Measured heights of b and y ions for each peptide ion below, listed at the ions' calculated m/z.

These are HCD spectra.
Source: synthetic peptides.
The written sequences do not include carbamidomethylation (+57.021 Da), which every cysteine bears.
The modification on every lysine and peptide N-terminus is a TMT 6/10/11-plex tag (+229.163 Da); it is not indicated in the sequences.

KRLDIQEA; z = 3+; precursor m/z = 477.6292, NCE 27
m/z:486.324 relInt:70 ann:b(4)++
m/z:542.866 relInt:20 ann:b(5)++
m/z:606.895 relInt:100 ann:b(6)++
m/z:671.416 relInt:70 ann:b(7)++

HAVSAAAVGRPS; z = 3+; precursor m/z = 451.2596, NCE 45
m/z:184.118 relInt:17 ann:b(1)++
m/z:203.103 relInt:38 ann:y(2)
m/z:219.637 relInt:12 ann:b(2)++
m/z:269.171 relInt:8 ann:b(3)++
m/z:312.687 relInt:17 ann:b(4)++
m/z:329.188 relInt:2 ann:y(7)++
m/z:348.206 relInt:4 ann:b(5)++
m/z:359.204 relInt:2 ann:y(3)
m/z:367.229 relInt:100 ann:b(1)
m/z:416.225 relInt:33 ann:y(4)
m/z:438.266 relInt:79 ann:b(2)
m/z:515.294 relInt:22 ann:y(5)
m/z:537.335 relInt:15 ann:b(3)
m/z:586.331 relInt:22 ann:y(6)
m/z:624.367 relInt:12 ann:b(4)
m/z:657.368 relInt:11 ann:y(7)
m/z:695.404 relInt:5 ann:b(5)
m/z:728.405 relInt:5 ann:y(8)
m/z:766.441 relInt:2 ann:b(6)
m/z:815.437 relInt:4 ann:y(9)

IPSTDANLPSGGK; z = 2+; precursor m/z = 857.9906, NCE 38
m/z:343.254 relInt:61 ann:b(1)
m/z:376.276 relInt:7 ann:y(1)
m/z:433.297 relInt:7 ann:y(2)
m/z:490.319 relInt:10 ann:y(3)
m/z:527.339 relInt:2 ann:b(3)
m/z:577.351 relInt:6 ann:y(4)
m/z:628.387 relInt:4 ann:b(4)
m/z:674.403 relInt:100 ann:y(5)
m/z:686.867 relInt:4 ann:y(12)++
m/z:743.414 relInt:12 ann:b(5)
m/z:787.488 relInt:13 ann:y(6)
m/z:814.451 relInt:3 ann:b(6)
m/z:901.530 relInt:8 ann:y(7)
m/z:928.494 relInt:15 ann:b(7)
m/z:972.568 relInt:18 ann:y(8)
m/z:1041.578 relInt:8 ann:b(8)
m/z:1087.594 relInt:3 ann:y(9)
m/z:1188.642 relInt:3 ann:y(10)
m/z:1275.674 relInt:3 ann:y(11)
m/z:1372.727 relInt:31 ann:y(12)

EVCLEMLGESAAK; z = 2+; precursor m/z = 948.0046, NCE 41
m/z:359.213 relInt:100 ann:b(1)
m/z:376.276 relInt:42 ann:y(1)
m/z:447.313 relInt:25 ann:y(2)
m/z:458.281 relInt:38 ann:b(2)
m/z:518.350 relInt:12 ann:y(3)
m/z:605.382 relInt:19 ann:y(4)
m/z:618.312 relInt:51 ann:b(3)
m/z:731.396 relInt:21 ann:b(4)
m/z:734.425 relInt:5 ann:y(5)
m/z:791.446 relInt:16 ann:y(6)
m/z:860.439 relInt:47 ann:b(5)
m/z:904.530 relInt:7 ann:y(7)
m/z:991.479 relInt:18 ann:b(6)
m/z:1035.571 relInt:5 ann:y(8)
m/z:1104.563 relInt:5 ann:b(7)
m/z:1161.585 relInt:3 ann:b(8)
m/z:1164.613 relInt:3 ann:y(9)
m/z:1277.697 relInt:1 ann:y(10)
m/z:1290.627 relInt:3 ann:b(9)
m/z:1377.659 relInt:1 ann:b(10)
m/z:1437.728 relInt:1 ann:y(11)

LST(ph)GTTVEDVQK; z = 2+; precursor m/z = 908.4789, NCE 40
m/z:343.254 relInt:64 ann:b(1)
m/z:376.276 relInt:100 ann:y(1)
m/z:430.286 relInt:29 ann:b(2)
m/z:504.334 relInt:43 ann:y(2)
m/z:603.403 relInt:65 ann:y(3)
m/z:718.430 relInt:20 ann:y(4)
m/z:847.472 relInt:24 ann:y(5)
m/z:946.541 relInt:10 ann:y(6)
m/z:1047.588 relInt:9 ann:y(7)
m/z:1205.657 relInt:14 ann:y(9)

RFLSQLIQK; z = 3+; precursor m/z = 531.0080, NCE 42
m/z:193.639 relInt:15 ann:b(1)++
m/z:252.671 relInt:2 ann:y(2)++
m/z:267.173 relInt:7 ann:b(2)++
m/z:309.213 relInt:2 ann:y(3)++
m/z:323.716 relInt:5 ann:b(3)++
m/z:367.232 relInt:17 ann:b(4)++
m/z:376.276 relInt:72 ann:y(1)
m/z:386.271 relInt:11 ann:b(1)
m/z:431.261 relInt:94 ann:b(5)++
m/z:473.300 relInt:2 ann:y(6)++
m/z:487.803 relInt:33 ann:b(6)++
m/z:504.334 relInt:100 ann:y(2)
m/z:533.340 relInt:2 ann:b(2)
m/z:544.345 relInt:8 ann:b(7)++
m/z:608.374 relInt:3 ann:b(8)++
m/z:617.418 relInt:34 ann:y(3)
m/z:646.424 relInt:2 ann:b(3)
m/z:730.502 relInt:8 ann:y(4)
m/z:733.456 relInt:9 ann:b(4)
m/z:858.561 relInt:1 ann:y(5)
m/z:861.514 relInt:21 ann:b(5)
m/z:945.593 relInt:2 ann:y(6)
m/z:974.598 relInt:10 ann:b(6)
m/z:1087.682 relInt:3 ann:b(7)
m/z:1215.741 relInt:1 ann:b(8)

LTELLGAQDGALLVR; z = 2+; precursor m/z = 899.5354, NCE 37
m/z:175.119 relInt:31 ann:y(1)
m/z:274.187 relInt:5 ann:y(2)
m/z:343.254 relInt:32 ann:b(1)
m/z:387.271 relInt:4 ann:y(3)
m/z:444.302 relInt:15 ann:b(2)
m/z:500.355 relInt:3 ann:y(4)
m/z:571.393 relInt:2 ann:y(5)
m/z:573.345 relInt:50 ann:b(3)
m/z:628.414 relInt:100 ann:y(6)
m/z:686.429 relInt:44 ann:b(4)
m/z:743.441 relInt:5 ann:y(7)
m/z:799.513 relInt:35 ann:b(5)
m/z:856.534 relInt:18 ann:b(6)
m/z:871.500 relInt:6 ann:y(8)
m/z:927.571 relInt:17 ann:b(7)
m/z:942.537 relInt:7 ann:y(9)
m/z:999.558 relInt:38 ann:y(10)
m/z:1055.630 relInt:5 ann:b(8)
m/z:1112.642 relInt:25 ann:y(11)
m/z:1170.657 relInt:20 ann:b(9)
m/z:1225.726 relInt:18 ann:y(12)
m/z:1227.678 relInt:4 ann:b(10)
m/z:1298.715 relInt:10 ann:b(11)
m/z:1354.769 relInt:11 ann:y(13)
m/z:1411.799 relInt:8 ann:b(12)
m/z:1455.817 relInt:27 ann:y(14)
m/z:1524.883 relInt:4 ann:b(13)
m/z:1623.952 relInt:5 ann:b(14)

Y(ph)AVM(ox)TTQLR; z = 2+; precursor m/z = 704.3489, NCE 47
m/z:175.119 relInt:100 ann:y(1)
m/z:288.203 relInt:17 ann:y(2)
m/z:416.262 relInt:25 ann:y(3)
m/z:473.200 relInt:58 ann:b(1)
m/z:517.309 relInt:64 ann:y(4)
m/z:544.237 relInt:58 ann:b(2)
m/z:618.357 relInt:15 ann:y(5)
m/z:643.305 relInt:68 ann:b(3)
m/z:790.341 relInt:4 ann:b(4)

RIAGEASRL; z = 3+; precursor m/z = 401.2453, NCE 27
m/z:132.102 relInt:24 ann:y(1)
m/z:193.639 relInt:50 ann:b(1)++
m/z:223.640 relInt:4 ann:y(4)++
m/z:250.181 relInt:8 ann:b(2)++
m/z:285.700 relInt:10 ann:b(3)++
m/z:288.203 relInt:6 ann:y(2)
m/z:314.211 relInt:7 ann:b(4)++
m/z:316.672 relInt:3 ann:y(6)++
m/z:375.235 relInt:43 ann:y(3)
m/z:378.732 relInt:67 ann:b(5)++
m/z:386.271 relInt:5 ann:b(1)
m/z:414.250 relInt:43 ann:b(6)++
m/z:446.272 relInt:100 ann:y(4)
m/z:457.766 relInt:50 ann:b(7)++
m/z:575.315 relInt:21 ann:y(5)
m/z:632.336 relInt:48 ann:y(6)
m/z:703.373 relInt:19 ann:y(7)
m/z:816.457 relInt:5 ann:y(8)

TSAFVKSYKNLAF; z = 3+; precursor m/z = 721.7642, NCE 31
m/z:331.218 relInt:50 ann:b(1)
m/z:546.845 relInt:100 ann:b(6)++

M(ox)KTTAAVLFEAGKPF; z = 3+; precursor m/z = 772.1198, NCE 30
m/z:263.139 relInt:38 ann:y(2)
m/z:367.735 relInt:1 ann:b(2)++
m/z:418.259 relInt:1 ann:b(3)++
m/z:468.783 relInt:4 ann:b(4)++
m/z:504.302 relInt:13 ann:b(5)++
m/z:512.787 relInt:3 ann:y(7)++
m/z:539.820 relInt:44 ann:b(6)++
m/z:589.354 relInt:93 ann:b(7)++
m/z:620.397 relInt:8 ann:y(3)
m/z:645.896 relInt:100 ann:b(8)++
m/z:677.418 relInt:45 ann:y(4)
m/z:689.900 relInt:3 ann:y(11)++
m/z:719.431 relInt:31 ann:b(9)++
m/z:740.424 relInt:7 ann:y(12)++
m/z:748.456 relInt:45 ann:y(5)
m/z:783.952 relInt:44 ann:b(10)++
m/z:819.470 relInt:20 ann:b(11)++
m/z:847.981 relInt:6 ann:b(12)++
m/z:877.498 relInt:27 ann:y(6)
m/z:969.577 relInt:1 ann:y(14)++
m/z:1024.567 relInt:32 ann:y(7)
m/z:1026.610 relInt:17 ann:b(13)++
m/z:1078.633 relInt:6 ann:b(6)
m/z:1137.651 relInt:14 ann:y(8)
m/z:1177.702 relInt:4 ann:b(7)
m/z:1236.719 relInt:3 ann:y(9)
m/z:1290.786 relInt:3 ann:b(8)
m/z:1307.756 relInt:1 ann:y(10)
m/z:1378.793 relInt:1 ann:y(11)

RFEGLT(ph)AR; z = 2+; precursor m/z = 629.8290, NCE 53
m/z:175.119 relInt:100 ann:y(1)
m/z:246.156 relInt:26 ann:y(2)
m/z:360.206 relInt:8 ann:b(4)++
m/z:386.271 relInt:16 ann:b(1)
m/z:533.340 relInt:3 ann:b(2)
m/z:662.382 relInt:6 ann:b(3)
m/z:719.404 relInt:8 ann:b(4)
m/z:832.488 relInt:3 ann:b(5)

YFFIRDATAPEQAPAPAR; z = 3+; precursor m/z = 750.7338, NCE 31
m/z:175.119 relInt:50 ann:y(1)
m/z:468.749 relInt:25 ann:y(9)++
m/z:511.299 relInt:50 ann:y(5)
m/z:536.295 relInt:50 ann:b(6)++
m/z:657.856 relInt:50 ann:b(9)++
m/z:710.394 relInt:50 ann:y(7)
m/z:770.904 relInt:50 ann:b(11)++
m/z:834.933 relInt:50 ann:b(12)++
m/z:870.451 relInt:75 ann:b(13)++
m/z:929.484 relInt:25 ann:y(17)++
m/z:936.490 relInt:100 ann:y(9)
m/z:954.496 relInt:50 ann:b(15)++
m/z:1179.612 relInt:25 ann:y(12)